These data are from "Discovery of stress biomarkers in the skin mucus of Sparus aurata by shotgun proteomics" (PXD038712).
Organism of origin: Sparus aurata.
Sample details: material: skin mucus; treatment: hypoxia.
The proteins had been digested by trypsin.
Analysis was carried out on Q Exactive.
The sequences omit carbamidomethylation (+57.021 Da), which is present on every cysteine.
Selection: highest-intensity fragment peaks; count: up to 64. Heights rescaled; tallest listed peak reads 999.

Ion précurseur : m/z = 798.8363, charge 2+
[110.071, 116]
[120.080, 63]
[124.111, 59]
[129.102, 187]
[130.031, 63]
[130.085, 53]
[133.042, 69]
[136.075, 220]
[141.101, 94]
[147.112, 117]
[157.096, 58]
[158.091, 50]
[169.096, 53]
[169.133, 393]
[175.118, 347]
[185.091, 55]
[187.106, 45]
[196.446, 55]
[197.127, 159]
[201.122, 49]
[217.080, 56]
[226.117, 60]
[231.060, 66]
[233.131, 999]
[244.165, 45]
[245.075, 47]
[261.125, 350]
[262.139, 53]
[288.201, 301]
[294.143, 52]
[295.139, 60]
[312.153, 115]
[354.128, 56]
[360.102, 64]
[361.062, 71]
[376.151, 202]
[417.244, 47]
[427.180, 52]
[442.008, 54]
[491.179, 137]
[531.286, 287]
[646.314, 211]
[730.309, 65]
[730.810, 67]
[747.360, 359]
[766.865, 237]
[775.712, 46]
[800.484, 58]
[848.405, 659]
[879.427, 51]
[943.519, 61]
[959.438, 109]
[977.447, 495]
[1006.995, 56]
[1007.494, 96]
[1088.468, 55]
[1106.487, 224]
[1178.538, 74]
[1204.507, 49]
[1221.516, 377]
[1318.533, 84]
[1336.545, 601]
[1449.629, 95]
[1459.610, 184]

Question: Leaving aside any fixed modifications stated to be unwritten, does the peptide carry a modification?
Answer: Yes, modified as follows: oxidation on M1.

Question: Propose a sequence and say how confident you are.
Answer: M[+15.9949]LDDEETTDNELR (prob. 99%)

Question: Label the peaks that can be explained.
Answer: 233.131 -> a2 | 848.405 -> y7 | 1336.545 -> y11 | 977.447 -> y8 | 1221.516 -> y10 | 747.360 -> y6 | 261.125 -> b2 | 175.118 -> y1 | 288.201 -> y2 | 531.286 -> y4 | 1106.487 -> y9 | 646.314 -> y5 | 376.151 -> b3 | 197.127 -> b2-CH4SO | 491.179 -> b4 | 312.153 -> b3-CH4SO | 959.438 -> y8-H2O | 1449.629 -> y12 | 1318.533 -> y11-H2O | 231.060 -> internal DD | 360.102 -> internal DDE | 217.080 -> internal TD | 427.180 -> b4-CH4SO | 158.091 -> y1-NH3 | 417.244 -> y3 | 245.075 -> internal DE